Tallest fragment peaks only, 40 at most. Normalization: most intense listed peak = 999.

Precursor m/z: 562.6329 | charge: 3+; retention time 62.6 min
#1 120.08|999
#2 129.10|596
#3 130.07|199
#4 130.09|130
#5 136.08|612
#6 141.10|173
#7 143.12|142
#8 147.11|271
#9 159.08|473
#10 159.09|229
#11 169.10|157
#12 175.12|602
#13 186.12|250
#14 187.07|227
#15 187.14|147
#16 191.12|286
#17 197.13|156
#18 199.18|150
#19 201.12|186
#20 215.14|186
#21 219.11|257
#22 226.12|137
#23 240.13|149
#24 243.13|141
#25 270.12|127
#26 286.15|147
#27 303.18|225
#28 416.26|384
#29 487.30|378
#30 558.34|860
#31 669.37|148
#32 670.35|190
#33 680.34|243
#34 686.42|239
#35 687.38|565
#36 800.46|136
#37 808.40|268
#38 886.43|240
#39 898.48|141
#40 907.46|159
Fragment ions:
175.12	y1
303.18	y2
416.26	y3
487.30	y4
558.34	y5
687.38	y6
800.46	y7
187.07	b2
670.35	b6
886.43	b8
286.15	y2-NH3
669.37	y6-H2O
159.08	a2
201.12	LS internal
215.14	EL-CO internal
243.13	EL internal
Candidate: DANAK[Carbamidomethyl]LSELEAALQR (40%); or [Carbamidomethyl]-DANAKLSELEAALQR (30%)

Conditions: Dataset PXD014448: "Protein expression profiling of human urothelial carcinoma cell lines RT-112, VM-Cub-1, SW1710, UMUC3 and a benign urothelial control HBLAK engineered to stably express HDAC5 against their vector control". Source organism: Homo sapiens. The sample: strain: RT-112; material: cultured cells; genotype: empty vector control; health: urothelial carcinoma; medium: DMEM GlutaMAX with 10% fetal calf serum. The proteins had been digested by trypsin. Which instrument and fragmentation? Q Exactive and HCD.